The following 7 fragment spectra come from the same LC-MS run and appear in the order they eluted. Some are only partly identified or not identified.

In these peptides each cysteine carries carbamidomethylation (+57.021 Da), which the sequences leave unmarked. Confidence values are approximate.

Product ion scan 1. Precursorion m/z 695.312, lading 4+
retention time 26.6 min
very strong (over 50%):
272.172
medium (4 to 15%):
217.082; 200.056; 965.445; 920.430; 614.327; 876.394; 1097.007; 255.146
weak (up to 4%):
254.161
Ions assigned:
272.172 y2 +PR
614.327 y6
217.082 b2 +SE
254.161 y2-18
255.146 y2-17
Peptide matches: {"SESGTDLREHS(+79.97)PSESEKEVVGADPR": "35%", "SESGTDLREHSPSES(+79.97)EKEVVGADPR": "5%", "SESGTDLREHSPS(+79.97)ESEKEVVGADPR": "5%", "SES(+79.97)GTDLREHSPSESEKEVVGADPR": "5%", "another sequence or form": "50%"}
Positional isomers that this scan does not fully resolve.
Observed mass: 2777.219 Da

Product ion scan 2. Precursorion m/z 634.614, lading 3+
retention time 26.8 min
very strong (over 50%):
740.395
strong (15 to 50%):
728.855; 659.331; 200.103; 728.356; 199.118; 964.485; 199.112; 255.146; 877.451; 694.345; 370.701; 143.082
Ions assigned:
740.395 y6
370.701 y6^2+
877.451 y7 +H
964.485 y8 +S
659.331 y12^2+
143.082 b2 +AA
200.103 b3 +G
255.146 y2-17
Peptide matches: {"AAGMSS(+79.97)PGAQSHPEELPR": "80%", "AAGMS(+79.97)SPGAQSHPEELPR": "10%"}
Positional isomers that this scan does not fully resolve.
Observed mass: 1900.820 Da

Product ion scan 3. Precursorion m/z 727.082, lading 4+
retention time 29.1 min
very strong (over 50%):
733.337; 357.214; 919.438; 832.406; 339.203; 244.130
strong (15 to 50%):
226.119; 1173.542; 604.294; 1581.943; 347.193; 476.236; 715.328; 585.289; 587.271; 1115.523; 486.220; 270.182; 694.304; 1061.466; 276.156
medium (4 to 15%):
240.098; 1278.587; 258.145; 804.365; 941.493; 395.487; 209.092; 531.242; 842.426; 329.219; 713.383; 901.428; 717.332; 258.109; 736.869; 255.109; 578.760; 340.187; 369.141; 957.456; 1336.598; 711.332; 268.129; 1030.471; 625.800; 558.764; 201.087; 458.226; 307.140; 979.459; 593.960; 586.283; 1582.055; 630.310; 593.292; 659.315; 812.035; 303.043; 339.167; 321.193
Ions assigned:
276.156 y2 +EK
347.193 y3 +A
476.236 y4 +E
604.294 y5 +Q
733.337 y6 +E
832.406 y7 +V
919.438 y8 +S
244.130 b2 +DK
357.214 b3 +L
713.383 b7
842.426 b8 +E
941.493 b9 +V
258.145 y2-18
458.226 y4-18
586.283 y5-18
587.271 y5-17
715.328 y6-18
901.428 y8-18
1030.471 y9-17
558.764 y10-98^2+
1173.542 y11-98
1336.598 y12-98
226.119 b2-18
339.203 b3-18
340.187 b3-17
329.219 a3
201.087 internal AE
240.098 internal EQ-18
258.109 internal EQ
486.220 internal VEQE
585.289 internal PSTAEV
Peptide matches: {"DKLPSTAEVKEDSAYGS(+79.97)QSVEQEAEK": "80%", "DKLPSTAEVKEDS(+79.97)AYGSQSVEQEAEK": "15%"}
Positional isomers that this scan does not fully resolve.
Observed mass: 2904.299 Da

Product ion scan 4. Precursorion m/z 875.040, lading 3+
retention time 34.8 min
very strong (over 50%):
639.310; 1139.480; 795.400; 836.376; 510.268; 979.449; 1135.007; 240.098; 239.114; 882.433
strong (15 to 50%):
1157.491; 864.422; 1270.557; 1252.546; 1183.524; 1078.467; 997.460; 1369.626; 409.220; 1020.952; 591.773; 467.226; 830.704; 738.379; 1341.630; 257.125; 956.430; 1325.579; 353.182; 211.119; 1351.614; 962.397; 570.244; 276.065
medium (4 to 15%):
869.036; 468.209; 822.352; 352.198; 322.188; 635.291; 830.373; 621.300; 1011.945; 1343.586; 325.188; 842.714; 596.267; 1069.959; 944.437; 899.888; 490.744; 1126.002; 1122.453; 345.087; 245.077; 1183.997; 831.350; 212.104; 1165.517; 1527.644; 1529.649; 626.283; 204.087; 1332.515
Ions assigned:
322.188 y2 +FR
409.220 y3 +S
510.268 y4 +T
639.310 y5 +E
738.379 y6 +V
795.400 y7 +G
962.397 y8 +S(+79.97)
1183.997 y20^2+
257.125 b2 +QQ
831.350 b14^2+
621.300 y5-18
864.422 y8-98
979.449 y9-98
1139.480 y10-98
570.244 y10-98^2+
1325.579 y12-98
1527.644 y14-98
899.888 y16-98^2+
956.430 y17-98^2+
1020.952 y18-98^2+
1078.467 y19-98^2+
1135.007 y20-98^2+
239.114 b2-18
240.098 b2-17
352.198 b3-18
353.182 b3-17
467.226 b4-18
468.209 b4-17
596.267 b5-18
490.744 b8-18^2+
1183.524 b10-17
591.773 b10-18^2+
1270.557 b11-17
635.291 b11-18^2+
1369.626 b12-17
1529.649 b13-17
822.352 b14-18^2+
869.036 parent-18^3+
245.077 internal DE
276.065 internal CD
Peptide matches: {"QQIDELRDSDSVCDS(+79.97)GVETSFR": "35%", "QQIDELRDSDS(+79.97)VCDSGVETSFR": "35%", "QQIDELRDS(+79.97)DSVCDSGVETSFR": "25%"}
Positional isomers that this scan does not fully resolve.
Observed mass: 2622.098 Da

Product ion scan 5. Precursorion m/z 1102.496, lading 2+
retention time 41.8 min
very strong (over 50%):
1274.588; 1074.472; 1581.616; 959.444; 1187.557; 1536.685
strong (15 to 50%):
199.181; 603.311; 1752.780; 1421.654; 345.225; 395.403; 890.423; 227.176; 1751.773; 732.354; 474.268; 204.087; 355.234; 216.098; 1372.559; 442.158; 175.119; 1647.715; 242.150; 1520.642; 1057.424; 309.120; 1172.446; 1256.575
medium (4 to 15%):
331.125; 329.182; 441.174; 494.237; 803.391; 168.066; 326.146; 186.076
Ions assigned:
175.119 y1 +R
345.225 y3 +GL
474.268 y4 +E
603.311 y5 +E
732.354 y6 +E
803.391 y7 +A
890.423 y8 +S
1057.424 y9 +S(+79.97)
1172.446 y10 +D
1372.559 y12 +SL
227.176 b2 +IL
355.234 b3 +Q
959.444 y9-98
1074.472 y10-98
1187.557 y11-98
1274.588 y12-98
1421.654 y13-98
1536.685 y14-98
1751.773 y16-98
199.181 a2
216.098 internal QS
242.150 internal LQ
329.182 internal LQS
331.125 internal SQD
1752.780 y16-98 isotope
Peptide matches: {"ILQSQDFSLDS(+79.97)SAEEEGLR": "90%", "ILQSQDFSLDSS(+79.97)AEEEGLR": "10%"}
Positional isomers that this scan does not fully resolve.
Mods: phosphorylation on S11
Calculated mass: 2202.9682 Da
Observed mass: 2202.977 Da

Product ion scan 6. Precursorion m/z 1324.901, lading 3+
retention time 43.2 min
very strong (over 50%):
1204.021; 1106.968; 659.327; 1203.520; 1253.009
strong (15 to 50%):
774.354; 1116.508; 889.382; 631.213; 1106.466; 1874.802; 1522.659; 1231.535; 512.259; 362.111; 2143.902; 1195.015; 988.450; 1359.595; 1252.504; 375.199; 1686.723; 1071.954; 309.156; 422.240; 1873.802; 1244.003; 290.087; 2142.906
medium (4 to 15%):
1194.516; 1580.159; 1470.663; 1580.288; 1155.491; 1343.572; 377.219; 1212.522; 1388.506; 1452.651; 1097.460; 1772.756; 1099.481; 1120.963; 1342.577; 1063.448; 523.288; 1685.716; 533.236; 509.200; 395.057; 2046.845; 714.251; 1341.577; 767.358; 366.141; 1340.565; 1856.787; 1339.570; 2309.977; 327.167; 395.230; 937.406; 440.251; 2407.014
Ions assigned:
375.199 y3 +EAR
512.259 y4 +H
659.327 y5 +F
774.354 y6 +D
889.382 y7 +D
988.450 y8 +V
1116.508 y9 +Q
1231.535 y10 +D
1359.595 y11 +Q
1522.659 y12 +Y
1685.716 y13 +Y
1772.756 y14 +S
1873.802 y15 +T
937.406 y15^2+
2142.906 y18 +PGD
1071.954 y18^2+
1252.504 y21^2+ +PPS(+79.97)
327.167 b4
440.251 b5 +L
1099.481 y9-17
1341.577 y11-18
1342.577 y11-17
1856.787 y15-17
1063.448 y18-17^2+
1106.466 y19-98^2+
1203.520 y21-98^2+
1244.003 y21-17^2+
309.156 b4-18
422.240 b5-18
523.288 b6-18
767.358 b8-18
1339.570 b14-17
1452.651 b15-17
362.111 internal PPS(+79.97)
631.213 internal PPS(+79.97)PGD
1106.968 y19-98^2+ isotope
1204.021 y21-98^2+ isotope
1253.009 y21^2+ isotope
1340.565 b14-17 isotope
1343.572 y11-17 isotope
1686.723 y13 isotope
1874.802 y15 isotope
2143.902 y18 isotope
Peptide matches: {"AGPTLTDENGDDLGLPPS(+79.97)PGDTSYYQDQVDDFHEAR": "99%"}
Mods: phosphorylation on S18
Calculated mass: 3971.6647 Da
Observed mass: 3971.681 Da

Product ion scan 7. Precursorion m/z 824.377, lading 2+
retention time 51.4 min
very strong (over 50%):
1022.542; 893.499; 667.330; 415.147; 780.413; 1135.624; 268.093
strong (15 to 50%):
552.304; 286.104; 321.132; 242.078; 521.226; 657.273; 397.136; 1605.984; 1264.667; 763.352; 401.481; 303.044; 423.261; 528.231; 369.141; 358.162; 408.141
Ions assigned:
423.261 y3 +YIK
552.304 y4 +E
667.330 y5 +D
780.413 y6 +I
893.499 y7 +I
1022.542 y8 +E
1135.624 y9 +L
1264.667 y10 +E
286.104 b3-98
415.147 b4-98
528.231 b5-98
657.273 b6-98
358.162 internal DEL
408.141 internal DEY
521.226 internal IDEY
Peptide matches: {"S(+79.97)TDELEIIDEYIK": "70%", "ST(+79.97)DELEIIDEYIK": "25%"}
Positional isomers that this scan does not fully resolve.
Observed mass: 1646.739 Da

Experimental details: Organism(s): Homo sapiens. The study examines how the DNA double strand break inducer etoposide changes phosphorylation of the NF-kB subunit RelA and its binding partners over time in U2OS cells. HA-RelA was immunoprecipitated from cells treated with etoposide for 30, 60 or 120 min or with DMSO vehicle, with three biological replicates each. Phosphopeptides were then quantified label-free. The digesting enzyme was trypsin. Instrument = Q Exactive HF; fragmentation = HCD.